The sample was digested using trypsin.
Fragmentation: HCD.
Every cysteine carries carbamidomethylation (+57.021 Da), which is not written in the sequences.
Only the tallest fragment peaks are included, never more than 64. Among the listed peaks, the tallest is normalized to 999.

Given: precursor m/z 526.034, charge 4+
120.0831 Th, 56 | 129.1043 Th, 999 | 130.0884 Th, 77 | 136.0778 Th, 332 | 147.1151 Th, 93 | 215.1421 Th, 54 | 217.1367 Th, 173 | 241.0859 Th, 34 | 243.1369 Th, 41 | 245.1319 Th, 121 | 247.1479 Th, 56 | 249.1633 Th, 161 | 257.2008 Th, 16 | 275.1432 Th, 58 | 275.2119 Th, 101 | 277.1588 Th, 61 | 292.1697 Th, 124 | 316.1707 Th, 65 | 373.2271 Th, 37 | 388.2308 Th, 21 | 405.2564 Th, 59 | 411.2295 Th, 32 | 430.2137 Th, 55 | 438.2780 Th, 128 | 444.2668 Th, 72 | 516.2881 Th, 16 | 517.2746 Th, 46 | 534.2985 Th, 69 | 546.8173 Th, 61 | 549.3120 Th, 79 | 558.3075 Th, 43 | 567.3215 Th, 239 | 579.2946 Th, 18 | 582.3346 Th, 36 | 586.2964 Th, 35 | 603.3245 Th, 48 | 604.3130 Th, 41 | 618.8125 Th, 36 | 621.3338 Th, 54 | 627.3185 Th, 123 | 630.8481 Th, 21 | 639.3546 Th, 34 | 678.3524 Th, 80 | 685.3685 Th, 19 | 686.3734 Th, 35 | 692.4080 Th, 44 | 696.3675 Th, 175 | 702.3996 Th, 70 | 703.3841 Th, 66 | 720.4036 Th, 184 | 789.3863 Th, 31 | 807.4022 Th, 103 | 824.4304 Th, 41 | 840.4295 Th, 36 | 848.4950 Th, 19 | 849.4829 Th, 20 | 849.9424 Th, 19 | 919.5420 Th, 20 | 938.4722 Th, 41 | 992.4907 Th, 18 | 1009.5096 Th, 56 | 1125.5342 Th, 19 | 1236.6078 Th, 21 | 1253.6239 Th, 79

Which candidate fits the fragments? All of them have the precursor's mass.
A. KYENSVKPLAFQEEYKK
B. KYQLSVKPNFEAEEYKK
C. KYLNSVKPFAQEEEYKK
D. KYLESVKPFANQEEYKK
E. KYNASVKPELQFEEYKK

Option D, KYLESVKPFANQEEYKK. Tally of matched b and y ions: 10 for A, 7 for B, 9 for C, 20 for D and 7 for E.

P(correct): 99%
Ion assignments:
immonium F 120.0831
y(1)-H2O 129.1043
y(1)-NH3 130.0884
immonium Y 136.0778
y(1) 147.1151
internal LE-CO 215.1421
internal PF-CO 217.1367
internal LE 243.1369
internal PF 245.1319
internal YL-CO 249.1633
y(2)-H2O 257.2008
b(2)-NH3 275.1432
y(2) 275.2119
internal YL 277.1588
b(2) 292.1697
internal PFA 316.1707
internal KPF 373.2271
b(3)-NH3 388.2308
b(3) 405.2564
internal PFAN 430.2137
y(3) 438.2780
internal KPFA 444.2668
b(4)-H2O 516.2881
b(4)-NH3 517.2746
b(4) 534.2985
b(9)^2 546.8173
y(4)-H2O 549.3120
y(4) 567.3215
b(10)^2 582.3346
b(5)-H2O 603.3245
y(10)-NH3^2 618.8125
b(5) 621.3338
y(10)^2 627.3185
b(11)-NH3^2 630.8481
b(11)^2 639.3546
y(5)-H2O 678.3524
a(6) 692.4080
y(5) 696.3675
b(12)^2 703.3841
b(6) 720.4036
y(6)-NH3 807.4022
y(6) 824.4304
y(14)-NH3^2 840.4295
b(7) 848.4950
y(7) 938.4722
y(8)-NH3 992.4907
y(8) 1009.5096
y(10)-NH3 1236.6078
y(10) 1253.6239